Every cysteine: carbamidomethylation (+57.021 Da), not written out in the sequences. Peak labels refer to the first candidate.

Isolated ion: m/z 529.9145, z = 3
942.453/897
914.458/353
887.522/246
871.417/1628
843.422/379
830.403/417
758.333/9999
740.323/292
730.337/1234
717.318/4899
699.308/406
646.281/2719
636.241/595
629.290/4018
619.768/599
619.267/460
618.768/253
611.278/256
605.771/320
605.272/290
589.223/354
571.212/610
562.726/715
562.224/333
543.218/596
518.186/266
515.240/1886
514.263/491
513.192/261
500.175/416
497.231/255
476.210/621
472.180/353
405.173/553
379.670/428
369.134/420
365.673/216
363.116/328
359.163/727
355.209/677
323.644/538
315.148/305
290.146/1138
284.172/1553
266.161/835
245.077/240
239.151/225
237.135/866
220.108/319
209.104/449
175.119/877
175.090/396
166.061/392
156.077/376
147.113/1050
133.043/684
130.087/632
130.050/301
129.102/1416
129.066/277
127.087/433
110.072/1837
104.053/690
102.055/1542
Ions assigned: 147.113: y(1) +K; 284.172: y(2) +H; 355.209: y(3) +A; 515.240: y(4) +C; 646.281: y(5) +M; 323.644: y(5)^2; 717.318: y(6) +A; 359.163: y(6)^2; 830.403: y(7) +I; 514.263: b(4); 629.290: b(5) +D; 315.148: b(5)^2; 758.333: b(6) +E; 379.670: b(6)^2; 871.417: b(7) +I; 942.453: b(8) +A; 129.102: y(1)-H2O; 130.087: y(1)-NH3; 266.161: y(2)-H2O; 239.151: b(2)-NH3; 497.231: b(4)-NH3; 611.278: b(5)-H2O; 740.323: b(6)-H2O; 730.337: a(6); 843.422: a(7); 914.458: a(8); 209.104: int AH; 245.077: int ED; 363.116: int AMC; 369.134: int CAH; 500.175: int MCAH; 102.055: imm E; 104.053: imm M; 110.072: imm H; 133.043: imm C(cam)
Sequences that fit:
1. VREEDEIAMCAHK | almost certain
Mods: only the fixed ones
Elemental formula: C64H106N20O23S2
Calculated monoisotopic mass: 1586.7181 Da
Precursor mass error: +2.2 ppm
Neutral mass: 1586.722 Da

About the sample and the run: Digestion of the proteins employed trypsin. MS instrument: Q Exactive HF-X.